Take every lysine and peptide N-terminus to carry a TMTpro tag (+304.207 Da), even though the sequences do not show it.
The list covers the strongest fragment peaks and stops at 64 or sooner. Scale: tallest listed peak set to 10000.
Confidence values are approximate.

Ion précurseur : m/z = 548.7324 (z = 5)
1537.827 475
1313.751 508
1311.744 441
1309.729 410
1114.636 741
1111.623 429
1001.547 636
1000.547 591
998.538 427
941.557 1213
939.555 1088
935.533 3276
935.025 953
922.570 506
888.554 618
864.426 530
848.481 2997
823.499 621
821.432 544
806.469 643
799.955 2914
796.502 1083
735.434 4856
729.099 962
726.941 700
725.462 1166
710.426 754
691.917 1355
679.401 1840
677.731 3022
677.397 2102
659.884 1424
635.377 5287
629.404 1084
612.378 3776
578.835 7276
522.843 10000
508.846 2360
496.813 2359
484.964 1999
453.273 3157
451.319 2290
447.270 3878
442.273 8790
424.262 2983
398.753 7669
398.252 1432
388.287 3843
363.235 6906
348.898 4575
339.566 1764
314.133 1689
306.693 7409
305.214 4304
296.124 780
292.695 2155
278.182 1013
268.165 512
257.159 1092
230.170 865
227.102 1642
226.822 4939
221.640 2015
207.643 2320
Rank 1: HLGKPESLLSFVTDRK
P(correct): 0.99
Precursor error: -0.3 ppm | Bonds covered: 12 of 15 | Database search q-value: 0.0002 | Order taken from the database: S10-F11, T13-R15
Interpreted peaks:
1537.827 475 (?)
1313.751 508 (?)
1311.744 441 (?)
1309.729 410 (?)
1114.636 741 (?)
1111.623 429 (?)
1001.547 636 (?)
1000.547 591 (?)
998.538 427 (?)
941.557 1213 (?)
939.555 1088 (?)
935.533 3276 (?)
935.025 953 (?)
922.570 506 (y_5)
888.554 618 (?)
864.426 530 (?)
848.481 2997 (y_12²⁺)
823.499 621 (y_4)
821.432 544 (?)
806.469 643 (y_4-NH3)
799.955 2914 (y_11²⁺)
796.502 1083 (?)
735.434 4856 (y_10²⁺)
729.099 962 (y_14³⁺)
726.941 700 (b_8-H2O²⁺)
725.462 1166 (?)
710.426 754 (?)
691.917 1355 (y_9²⁺)
679.401 1840 (b_7²⁺)
677.731 3022 (?)
677.397 2102 (?)
659.884 1424 (?)
635.377 5287 (y_8²⁺)
629.404 1084 (?)
612.378 3776 (b_3)
578.835 7276 (y_7²⁺)
522.843 10000 (b_4²⁺)
508.846 2360 (?)
496.813 2359 (?)
484.964 1999 (?)
453.273 3157 (b_7³⁺)
451.319 2290 (y_1)
447.270 3878 (?)
442.273 8790 (b_1)
424.262 2983 (b_6³⁺)
398.753 7669 (?)
398.252 1432 (?)
388.287 3843 (?)
363.235 6906 (?)
348.898 4575 (b_4³⁺)
339.566 1764 (?)
314.133 1689 (int(PES))
306.693 7409 (b_3²⁺)
305.214 4304 (intact tag)
296.124 780 (int(PES-H2O))
292.695 2155 (?)
278.182 1013 (b_2²⁺)
268.165 512 (?)
257.159 1092 (?)
230.170 865 (?)
227.102 1642 (int(PE))
226.822 4939 (?)
221.640 2015 (b_1²⁺)
207.643 2320 (?)

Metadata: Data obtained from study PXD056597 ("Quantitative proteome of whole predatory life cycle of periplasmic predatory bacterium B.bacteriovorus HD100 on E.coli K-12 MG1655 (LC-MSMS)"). Sampled organism(s): Bdellovibrio bacteriovorus HD100. Conditions of this sample: strain: HD100 and K-12 MG1655; material: cell pellet; genotype: wild type; medium: Ca/HEPES buffer. Digestion of the proteins employed trypsin. The spectra were recorded on Orbitrap Fusion Lumos.